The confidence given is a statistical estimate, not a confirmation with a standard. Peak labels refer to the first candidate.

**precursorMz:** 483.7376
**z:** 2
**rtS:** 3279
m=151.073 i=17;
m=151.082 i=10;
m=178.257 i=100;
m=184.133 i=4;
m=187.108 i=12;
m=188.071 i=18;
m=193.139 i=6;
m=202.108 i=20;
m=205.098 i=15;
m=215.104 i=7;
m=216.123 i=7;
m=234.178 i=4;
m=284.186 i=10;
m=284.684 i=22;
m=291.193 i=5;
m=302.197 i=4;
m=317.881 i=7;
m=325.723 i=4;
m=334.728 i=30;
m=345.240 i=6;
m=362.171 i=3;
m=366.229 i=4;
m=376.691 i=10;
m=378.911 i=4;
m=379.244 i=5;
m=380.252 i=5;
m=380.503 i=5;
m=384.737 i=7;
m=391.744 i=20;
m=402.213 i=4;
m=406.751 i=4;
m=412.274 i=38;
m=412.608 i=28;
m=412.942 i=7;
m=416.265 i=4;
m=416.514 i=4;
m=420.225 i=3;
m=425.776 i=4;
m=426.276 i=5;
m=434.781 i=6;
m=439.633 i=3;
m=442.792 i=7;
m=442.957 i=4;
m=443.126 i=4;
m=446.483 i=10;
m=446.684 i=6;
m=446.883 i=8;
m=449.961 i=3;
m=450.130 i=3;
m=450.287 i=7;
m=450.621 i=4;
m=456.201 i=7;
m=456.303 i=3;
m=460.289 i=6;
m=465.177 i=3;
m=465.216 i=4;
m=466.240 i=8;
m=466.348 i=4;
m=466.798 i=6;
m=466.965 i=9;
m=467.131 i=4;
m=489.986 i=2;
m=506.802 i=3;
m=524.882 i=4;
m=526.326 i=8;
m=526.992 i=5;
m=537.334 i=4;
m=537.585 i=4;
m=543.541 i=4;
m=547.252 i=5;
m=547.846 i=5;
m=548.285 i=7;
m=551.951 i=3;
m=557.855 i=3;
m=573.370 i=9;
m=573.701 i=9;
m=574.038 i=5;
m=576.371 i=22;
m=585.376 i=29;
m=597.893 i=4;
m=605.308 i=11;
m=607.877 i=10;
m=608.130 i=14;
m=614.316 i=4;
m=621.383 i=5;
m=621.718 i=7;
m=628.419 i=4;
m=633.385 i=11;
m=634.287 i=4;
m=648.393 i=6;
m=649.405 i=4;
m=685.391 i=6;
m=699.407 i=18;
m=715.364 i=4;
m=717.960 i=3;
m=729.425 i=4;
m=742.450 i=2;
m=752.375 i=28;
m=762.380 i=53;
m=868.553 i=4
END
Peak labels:
187.108 a2
205.098 y1
215.104 b2
362.171 b3
376.691 y7 2+
402.213 y3-H2O
420.225 y3
547.252 b6
548.285 y5
605.308 y6
634.287 b7
752.375 y7
762.380 b8
Matches:
1) DVFGGASKW	99%
Elemental formula: C45H63N11O13
Theoretical neutral mass: 965.4607 Da
Precursor error: -0.0 ppm
Intensity explained: 17%
Protein's organism: Homo sapiens
Stretches of unproven order: D1-V2, G5-A6

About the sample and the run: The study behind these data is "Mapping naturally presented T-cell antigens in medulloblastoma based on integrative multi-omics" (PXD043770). Source species: Homo sapiens. Sample conditions: material: brain tumor tissue; clinical group: medulloblastoma; extract: HLA class I immunoprecipitation (W6/32). Undigested sample; no protease applied. Setup: Orbitrap Fusion Lumos, CID.